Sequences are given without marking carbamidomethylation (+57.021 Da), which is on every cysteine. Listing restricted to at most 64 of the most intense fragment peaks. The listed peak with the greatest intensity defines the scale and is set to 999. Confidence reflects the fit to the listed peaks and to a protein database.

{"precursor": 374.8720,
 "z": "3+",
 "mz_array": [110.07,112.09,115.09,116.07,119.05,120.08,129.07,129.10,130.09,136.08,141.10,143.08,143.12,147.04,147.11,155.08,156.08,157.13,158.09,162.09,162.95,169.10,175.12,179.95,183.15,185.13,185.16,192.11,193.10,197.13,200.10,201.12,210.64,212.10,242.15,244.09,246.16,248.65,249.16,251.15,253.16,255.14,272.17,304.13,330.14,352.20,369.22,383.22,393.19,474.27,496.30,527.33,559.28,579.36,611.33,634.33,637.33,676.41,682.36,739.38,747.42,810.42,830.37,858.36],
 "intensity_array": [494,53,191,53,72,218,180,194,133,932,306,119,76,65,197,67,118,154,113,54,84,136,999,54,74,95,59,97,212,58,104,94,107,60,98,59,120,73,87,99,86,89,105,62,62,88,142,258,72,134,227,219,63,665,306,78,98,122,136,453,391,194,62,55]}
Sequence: GALAAGADIHAR (very strong, 99%)
Modifications: none; Elemental formula: C47H79N17O15; Bond coverage: 10 of 11; Neutral mass: 1121.594 Da
Annotated peaks: {"Imm-H": 110.07, "Imm-R-NH3": 112.09, "b2": 129.07, "y1-NH3": 158.09, "y1": 175.12, "y3++": 192.11, "int AAG": 200.10, "b3": 242.15, "int GAD": 244.09, "y2": 246.16, "y4++": 248.65, "y3": 383.22, "y4": 496.30, "y5": 611.33, "y6": 682.36, "y7": 739.38, "y8": 810.42}

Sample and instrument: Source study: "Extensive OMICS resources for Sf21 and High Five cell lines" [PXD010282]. Organisms in this study: Spodoptera frugiperda and Trichoplusia ni. Recorded for this sample: strain: Sf21; material: cells; extract: tryptic peptides, high pH reversed-phase prefractionated; method: MaxQuant Andromeda peak list, HCD FTMS. Cleavage enzyme: trypsin. The software merged each recognised isotope cluster into one peak at charge 1.